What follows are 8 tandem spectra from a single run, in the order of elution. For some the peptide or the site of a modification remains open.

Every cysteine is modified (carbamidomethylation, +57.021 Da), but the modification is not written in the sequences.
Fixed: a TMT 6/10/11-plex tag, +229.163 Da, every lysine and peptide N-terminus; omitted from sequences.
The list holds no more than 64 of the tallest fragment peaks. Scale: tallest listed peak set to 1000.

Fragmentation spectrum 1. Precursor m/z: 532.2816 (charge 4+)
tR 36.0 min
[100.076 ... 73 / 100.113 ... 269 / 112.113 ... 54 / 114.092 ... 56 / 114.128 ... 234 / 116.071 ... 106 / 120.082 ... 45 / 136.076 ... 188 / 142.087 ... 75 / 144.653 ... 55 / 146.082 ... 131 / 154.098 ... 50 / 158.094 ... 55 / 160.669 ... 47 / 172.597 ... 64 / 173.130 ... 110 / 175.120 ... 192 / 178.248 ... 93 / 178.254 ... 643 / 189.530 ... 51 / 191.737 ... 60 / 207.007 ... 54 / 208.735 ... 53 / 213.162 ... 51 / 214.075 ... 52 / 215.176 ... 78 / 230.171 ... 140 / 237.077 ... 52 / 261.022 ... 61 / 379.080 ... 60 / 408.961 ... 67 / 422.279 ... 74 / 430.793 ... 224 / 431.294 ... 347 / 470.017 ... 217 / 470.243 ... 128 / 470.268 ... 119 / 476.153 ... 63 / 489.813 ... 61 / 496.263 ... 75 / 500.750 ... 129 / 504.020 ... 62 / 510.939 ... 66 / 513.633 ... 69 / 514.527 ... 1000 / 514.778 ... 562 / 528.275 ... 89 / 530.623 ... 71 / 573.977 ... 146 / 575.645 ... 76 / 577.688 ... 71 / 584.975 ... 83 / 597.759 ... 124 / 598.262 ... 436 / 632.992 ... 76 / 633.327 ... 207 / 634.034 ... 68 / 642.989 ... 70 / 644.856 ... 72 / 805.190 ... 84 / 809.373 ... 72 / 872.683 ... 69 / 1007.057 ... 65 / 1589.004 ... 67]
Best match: no peptide assigned

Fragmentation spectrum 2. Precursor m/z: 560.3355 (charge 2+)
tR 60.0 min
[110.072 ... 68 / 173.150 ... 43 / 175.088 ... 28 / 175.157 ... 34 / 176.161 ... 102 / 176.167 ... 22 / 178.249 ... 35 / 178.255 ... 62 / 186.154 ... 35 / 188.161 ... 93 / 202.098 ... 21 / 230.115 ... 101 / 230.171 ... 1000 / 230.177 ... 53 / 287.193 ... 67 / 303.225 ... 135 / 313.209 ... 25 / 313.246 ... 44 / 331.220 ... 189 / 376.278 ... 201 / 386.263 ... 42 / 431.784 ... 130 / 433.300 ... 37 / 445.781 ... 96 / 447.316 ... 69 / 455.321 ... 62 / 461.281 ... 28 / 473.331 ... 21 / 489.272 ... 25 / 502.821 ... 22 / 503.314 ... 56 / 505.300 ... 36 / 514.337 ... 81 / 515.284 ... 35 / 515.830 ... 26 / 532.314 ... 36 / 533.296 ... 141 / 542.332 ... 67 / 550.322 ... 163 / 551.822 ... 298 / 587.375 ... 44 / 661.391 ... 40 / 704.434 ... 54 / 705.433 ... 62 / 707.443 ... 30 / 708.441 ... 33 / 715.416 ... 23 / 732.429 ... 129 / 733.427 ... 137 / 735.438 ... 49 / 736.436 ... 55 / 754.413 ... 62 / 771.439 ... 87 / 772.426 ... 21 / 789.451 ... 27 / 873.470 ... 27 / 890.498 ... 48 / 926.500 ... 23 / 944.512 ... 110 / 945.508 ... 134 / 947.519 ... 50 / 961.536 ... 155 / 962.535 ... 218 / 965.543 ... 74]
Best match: unknown

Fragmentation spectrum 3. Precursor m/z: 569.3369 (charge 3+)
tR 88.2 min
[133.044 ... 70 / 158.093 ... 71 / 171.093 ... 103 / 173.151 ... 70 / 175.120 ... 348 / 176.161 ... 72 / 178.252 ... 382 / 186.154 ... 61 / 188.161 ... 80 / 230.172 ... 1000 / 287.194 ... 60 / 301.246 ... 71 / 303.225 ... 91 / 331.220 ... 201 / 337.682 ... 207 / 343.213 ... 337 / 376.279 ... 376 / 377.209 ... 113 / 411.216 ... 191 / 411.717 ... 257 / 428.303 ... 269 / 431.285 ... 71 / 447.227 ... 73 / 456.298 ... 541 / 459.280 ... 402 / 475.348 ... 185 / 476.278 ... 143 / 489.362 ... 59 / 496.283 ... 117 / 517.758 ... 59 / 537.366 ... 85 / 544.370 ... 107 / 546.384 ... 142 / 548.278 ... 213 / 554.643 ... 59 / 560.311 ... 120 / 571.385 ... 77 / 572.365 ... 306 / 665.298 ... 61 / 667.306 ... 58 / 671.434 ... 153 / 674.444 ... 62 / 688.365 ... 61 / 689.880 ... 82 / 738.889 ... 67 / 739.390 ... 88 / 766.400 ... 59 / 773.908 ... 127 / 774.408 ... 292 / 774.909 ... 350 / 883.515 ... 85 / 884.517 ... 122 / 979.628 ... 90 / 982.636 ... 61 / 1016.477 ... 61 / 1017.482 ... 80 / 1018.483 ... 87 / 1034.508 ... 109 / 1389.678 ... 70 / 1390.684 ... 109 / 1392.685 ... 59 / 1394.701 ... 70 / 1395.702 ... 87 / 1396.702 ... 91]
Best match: no peptide assigned

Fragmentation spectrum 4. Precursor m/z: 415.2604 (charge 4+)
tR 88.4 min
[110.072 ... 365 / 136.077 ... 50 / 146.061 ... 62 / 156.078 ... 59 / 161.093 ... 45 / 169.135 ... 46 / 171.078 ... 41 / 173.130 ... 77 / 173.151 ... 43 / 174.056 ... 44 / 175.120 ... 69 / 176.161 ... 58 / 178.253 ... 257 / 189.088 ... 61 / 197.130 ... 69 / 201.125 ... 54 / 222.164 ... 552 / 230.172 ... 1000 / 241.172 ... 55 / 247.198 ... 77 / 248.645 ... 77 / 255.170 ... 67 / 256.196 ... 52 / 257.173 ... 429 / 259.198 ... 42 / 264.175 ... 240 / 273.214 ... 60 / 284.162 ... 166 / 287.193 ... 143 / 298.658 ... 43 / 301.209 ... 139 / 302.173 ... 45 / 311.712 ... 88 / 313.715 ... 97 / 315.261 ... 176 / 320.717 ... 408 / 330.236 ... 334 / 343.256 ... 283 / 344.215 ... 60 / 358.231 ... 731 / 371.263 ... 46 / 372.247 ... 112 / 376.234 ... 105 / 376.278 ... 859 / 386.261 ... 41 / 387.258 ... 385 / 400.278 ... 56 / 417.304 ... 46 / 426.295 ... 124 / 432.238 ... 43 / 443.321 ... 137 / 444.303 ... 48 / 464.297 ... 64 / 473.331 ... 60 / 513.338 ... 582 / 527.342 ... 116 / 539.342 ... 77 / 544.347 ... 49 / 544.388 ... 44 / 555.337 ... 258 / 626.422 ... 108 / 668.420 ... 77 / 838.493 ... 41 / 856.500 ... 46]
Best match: no peptide assigned

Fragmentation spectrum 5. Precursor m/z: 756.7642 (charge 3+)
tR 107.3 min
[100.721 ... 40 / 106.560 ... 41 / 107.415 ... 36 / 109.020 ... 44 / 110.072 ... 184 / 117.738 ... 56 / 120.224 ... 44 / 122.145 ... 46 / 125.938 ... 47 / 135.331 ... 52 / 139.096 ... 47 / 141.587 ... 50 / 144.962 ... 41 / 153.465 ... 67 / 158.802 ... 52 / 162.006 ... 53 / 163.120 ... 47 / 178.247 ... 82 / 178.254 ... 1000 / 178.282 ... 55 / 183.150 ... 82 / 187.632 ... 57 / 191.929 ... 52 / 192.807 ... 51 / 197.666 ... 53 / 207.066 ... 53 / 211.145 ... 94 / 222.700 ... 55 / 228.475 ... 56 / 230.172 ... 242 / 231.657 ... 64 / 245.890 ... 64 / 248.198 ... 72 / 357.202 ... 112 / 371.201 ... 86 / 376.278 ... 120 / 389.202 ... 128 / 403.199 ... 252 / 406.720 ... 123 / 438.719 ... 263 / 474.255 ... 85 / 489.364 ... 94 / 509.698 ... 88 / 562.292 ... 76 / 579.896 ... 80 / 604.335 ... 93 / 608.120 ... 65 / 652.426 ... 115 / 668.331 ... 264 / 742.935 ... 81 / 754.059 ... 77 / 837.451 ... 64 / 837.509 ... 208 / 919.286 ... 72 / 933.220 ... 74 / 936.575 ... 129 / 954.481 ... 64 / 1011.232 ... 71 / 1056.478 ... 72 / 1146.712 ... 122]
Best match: GFSM(+15.99)HAVFPLVGQYLK
Conf.: 99%
Alternatives: none close
Formula: C102[13C]8H168N22[15N]2O25S; Bonds covered: 9 of 15; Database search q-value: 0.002; Source protein: Carboxynorspermidine decarboxylase (Dhaf_1556, B8FP81)
Fragment annotation:
[100.721 ... 40 (none) / 106.560 ... 41 (none) / 107.415 ... 36 (none) / 109.020 ... 44 (none) / 110.072 ... 184 (immonium H) / 117.738 ... 56 (none) / 120.224 ... 44 (none) / 122.145 ... 46 (none) / 125.938 ... 47 (none) / 135.331 ... 52 (none) / 139.096 ... 47 (none) / 141.587 ... 50 (none) / 144.962 ... 41 (none) / 153.465 ... 67 (none) / 158.802 ... 52 (none) / 162.006 ... 53 (none) / 163.120 ... 47 (none) / 178.247 ... 82 (none) / 178.254 ... 1000 (none) / 178.282 ... 55 (none) / 183.150 ... 82 (none) / 187.632 ... 57 (none) / 191.929 ... 52 (none) / 192.807 ... 51 (none) / 197.666 ... 53 (none) / 207.066 ... 53 (none) / 211.145 ... 94 (none) / 222.700 ... 55 (none) / 228.475 ... 56 (none) / 230.172 ... 242 (cleaved tag) / 231.657 ... 64 (none) / 245.890 ... 64 (none) / 248.198 ... 72 (none) / 357.202 ... 112 (none) / 371.201 ... 86 (none) / 376.278 ... 120 (y1+) / 389.202 ... 128 (none) / 403.199 ... 252 (b5++) / 406.720 ... 123 (none) / 438.719 ... 263 (b6++) / 474.255 ... 85 (none) / 489.364 ... 94 (y2+) / 509.698 ... 88 (none) / 562.292 ... 76 (none) / 579.896 ... 80 (none) / 604.335 ... 93 (b4-CH4SO+) / 608.120 ... 65 (none) / 652.426 ... 115 (y3+) / 668.331 ... 264 (b4+) / 742.935 ... 81 (none) / 754.059 ... 77 (none) / 837.451 ... 64 (none) / 837.509 ... 208 (y5+) / 919.286 ... 72 (none) / 933.220 ... 74 (none) / 936.575 ... 129 (y6+) / 954.481 ... 64 (none) / 1011.232 ... 71 (none) / 1056.478 ... 72 (none) / 1146.712 ... 122 (y8+)]

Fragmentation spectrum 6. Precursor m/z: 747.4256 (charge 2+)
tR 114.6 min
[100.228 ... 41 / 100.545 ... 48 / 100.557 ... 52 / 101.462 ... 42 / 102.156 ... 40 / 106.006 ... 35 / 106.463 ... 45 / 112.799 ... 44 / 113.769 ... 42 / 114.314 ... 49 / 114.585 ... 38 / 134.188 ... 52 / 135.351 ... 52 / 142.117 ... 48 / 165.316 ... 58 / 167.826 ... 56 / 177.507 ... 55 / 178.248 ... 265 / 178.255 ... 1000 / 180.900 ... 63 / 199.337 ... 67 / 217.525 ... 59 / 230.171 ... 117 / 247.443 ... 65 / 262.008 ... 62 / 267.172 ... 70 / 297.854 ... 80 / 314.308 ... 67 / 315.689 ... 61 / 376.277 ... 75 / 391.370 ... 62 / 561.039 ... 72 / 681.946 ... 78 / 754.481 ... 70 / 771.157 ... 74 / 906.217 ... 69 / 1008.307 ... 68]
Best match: none found

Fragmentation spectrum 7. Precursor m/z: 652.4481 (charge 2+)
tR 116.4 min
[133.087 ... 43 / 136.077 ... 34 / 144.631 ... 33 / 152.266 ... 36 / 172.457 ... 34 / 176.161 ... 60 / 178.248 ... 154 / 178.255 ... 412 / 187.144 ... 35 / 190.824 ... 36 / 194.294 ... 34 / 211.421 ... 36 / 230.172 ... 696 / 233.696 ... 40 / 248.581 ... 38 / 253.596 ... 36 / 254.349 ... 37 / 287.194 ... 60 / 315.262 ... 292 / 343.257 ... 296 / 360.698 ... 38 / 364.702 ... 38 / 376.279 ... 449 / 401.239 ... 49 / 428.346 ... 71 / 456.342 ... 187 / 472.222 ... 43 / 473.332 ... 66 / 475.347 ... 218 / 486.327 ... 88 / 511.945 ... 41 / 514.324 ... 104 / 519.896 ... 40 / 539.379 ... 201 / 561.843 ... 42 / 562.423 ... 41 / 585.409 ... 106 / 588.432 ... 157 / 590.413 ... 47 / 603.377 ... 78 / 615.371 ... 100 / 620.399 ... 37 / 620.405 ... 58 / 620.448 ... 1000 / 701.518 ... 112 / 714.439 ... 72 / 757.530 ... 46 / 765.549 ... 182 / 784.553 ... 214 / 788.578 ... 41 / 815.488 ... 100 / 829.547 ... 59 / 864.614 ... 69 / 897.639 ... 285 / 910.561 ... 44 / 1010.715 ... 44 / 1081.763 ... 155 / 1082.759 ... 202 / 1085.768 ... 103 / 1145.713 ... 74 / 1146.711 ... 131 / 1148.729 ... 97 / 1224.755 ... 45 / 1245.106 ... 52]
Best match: ILM(+15.99)LLVK
Conf.: 90%
Alternatives: none close
Formula: C56[13C]8H116N10[15N]2O13S; Bonds covered: 6 of 6; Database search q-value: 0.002; Source protein: Transcriptional regulator, ArsR family (Dhaf_1200, B8G143)
Fragment annotation:
[133.087 ... 43 (none) / 136.077 ... 34 (none) / 144.631 ... 33 (none) / 152.266 ... 36 (none) / 172.457 ... 34 (none) / 176.161 ... 60 (none) / 178.248 ... 154 (none) / 178.255 ... 412 (none) / 187.144 ... 35 (none) / 190.824 ... 36 (none) / 194.294 ... 34 (none) / 211.421 ... 36 (none) / 230.172 ... 696 (cleaved tag) / 233.696 ... 40 (none) / 248.581 ... 38 (none) / 253.596 ... 36 (none) / 254.349 ... 37 (none) / 287.194 ... 60 (none) / 315.262 ... 292 (a1+) / 343.257 ... 296 (b1+) / 360.698 ... 38 (none) / 364.702 ... 38 (none) / 376.279 ... 449 (y1+) / 401.239 ... 49 (none) / 428.346 ... 71 (a2+) / 456.342 ... 187 (b2+) / 472.222 ... 43 (none) / 473.332 ... 66 (none) / 475.347 ... 218 (y2+) / 486.327 ... 88 (none) / 511.945 ... 41 (none) / 514.324 ... 104 (none) / 519.896 ... 40 (none) / 539.379 ... 201 (b3-CH4SO+) / 561.843 ... 42 (none) / 562.423 ... 41 (none) / 585.409 ... 106 (none) / 588.432 ... 157 (y3+) / 590.413 ... 47 (none) / 603.377 ... 78 (b3+) / 615.371 ... 100 (none) / 620.399 ... 37 (none) / 620.405 ... 58 (none) / 620.448 ... 1000 (precursor-CH4SO++) / 701.518 ... 112 (y4+) / 714.439 ... 72 (none) / 757.530 ... 46 (none) / 765.549 ... 182 (b5-CH4SO+) / 784.553 ... 214 (y5-CH4SO+) / 788.578 ... 41 (none) / 815.488 ... 100 (none) / 829.547 ... 59 (b5+) / 864.614 ... 69 (b6-CH4SO+) / 897.639 ... 285 (y6-CH4SO+) / 910.561 ... 44 (none) / 1010.715 ... 44 (none) / 1081.763 ... 155 (none) / 1082.759 ... 202 (none) / 1085.768 ... 103 (none) / 1145.713 ... 74 (none) / 1146.711 ... 131 (none) / 1148.729 ... 97 (none) / 1224.755 ... 45 (none) / 1245.106 ... 52 (none)]

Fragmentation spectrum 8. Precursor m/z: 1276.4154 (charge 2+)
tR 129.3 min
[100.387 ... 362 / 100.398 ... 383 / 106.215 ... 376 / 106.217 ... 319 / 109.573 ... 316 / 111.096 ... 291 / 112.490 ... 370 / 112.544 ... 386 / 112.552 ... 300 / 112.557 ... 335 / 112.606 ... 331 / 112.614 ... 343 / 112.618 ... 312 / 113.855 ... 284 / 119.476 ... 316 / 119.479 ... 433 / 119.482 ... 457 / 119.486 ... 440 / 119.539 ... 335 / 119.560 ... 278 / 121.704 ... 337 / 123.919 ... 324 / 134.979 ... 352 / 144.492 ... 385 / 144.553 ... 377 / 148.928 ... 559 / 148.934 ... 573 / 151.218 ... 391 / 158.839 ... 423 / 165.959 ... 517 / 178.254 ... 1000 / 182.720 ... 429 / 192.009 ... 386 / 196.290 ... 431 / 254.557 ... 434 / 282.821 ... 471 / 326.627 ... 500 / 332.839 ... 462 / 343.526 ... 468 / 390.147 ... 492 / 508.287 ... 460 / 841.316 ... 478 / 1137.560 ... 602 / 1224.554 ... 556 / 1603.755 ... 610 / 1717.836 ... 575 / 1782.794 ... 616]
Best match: no peptide assigned

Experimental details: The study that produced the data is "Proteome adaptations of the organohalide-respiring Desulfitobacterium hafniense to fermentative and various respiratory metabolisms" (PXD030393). The sample was obtained from Desulfitobacterium hafniense DCB-2. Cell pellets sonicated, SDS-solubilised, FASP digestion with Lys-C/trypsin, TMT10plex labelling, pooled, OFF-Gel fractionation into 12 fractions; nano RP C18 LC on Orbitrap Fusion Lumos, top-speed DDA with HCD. Recorded for this sample: strain: DCB-2; material: cells; extract: OFF-Gel peptide fraction; fraction: 12. Peptides were generated by digestion with trypsin. Recorded with HCD fragmentation (instrument: Orbitrap Fusion Lumos).